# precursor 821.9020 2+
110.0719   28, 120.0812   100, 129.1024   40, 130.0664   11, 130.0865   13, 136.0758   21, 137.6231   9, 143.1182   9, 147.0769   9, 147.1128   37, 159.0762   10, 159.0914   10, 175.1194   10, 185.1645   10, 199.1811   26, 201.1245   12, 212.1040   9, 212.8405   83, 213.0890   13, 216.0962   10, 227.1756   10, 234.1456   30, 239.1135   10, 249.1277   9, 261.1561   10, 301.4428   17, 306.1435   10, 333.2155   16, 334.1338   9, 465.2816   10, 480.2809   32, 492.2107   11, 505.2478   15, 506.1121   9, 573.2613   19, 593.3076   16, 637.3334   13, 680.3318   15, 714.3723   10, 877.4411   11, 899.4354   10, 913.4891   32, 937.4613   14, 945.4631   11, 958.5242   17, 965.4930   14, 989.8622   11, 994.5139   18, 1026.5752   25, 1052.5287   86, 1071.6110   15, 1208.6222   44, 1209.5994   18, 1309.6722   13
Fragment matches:
mz,ion
147.11,y1 +K
234.15,y2 +S
333.22,y3 +V
480.28,y4 +F
965.49,y8
1052.53,y9 +S
1208.62,y11 +GV
1309.67,y12 +T
334.13,b3 +ADF
492.21,b5 +TG
129.10,y1-H2O
130.09,y1-NH3
573.26,b6-H2O
159.08,a2
306.14,a3
120.08,immonium F
Putative peptide: ADFTGVSEENIFVSK
Estimated confidence: near certain
Modifications: none; Chemical formula: C73H111N17O26; Calculated monoisotopic mass: 1641.7886 Da; Error: +0.5 ppm; Bond coverage: 9 of 14; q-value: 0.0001; Taxon: Danio rerio; Observed mass: 1641.789 Da; Order not shown by the fragments: A1-F3, E8-I11

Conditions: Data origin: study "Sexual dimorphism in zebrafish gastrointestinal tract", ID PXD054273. In terms of species, the sample is from Danio rerio. Sample details: material: gastrointestinal tract. enzyme=trypsin. Setup: Q Exactive HF, HCD.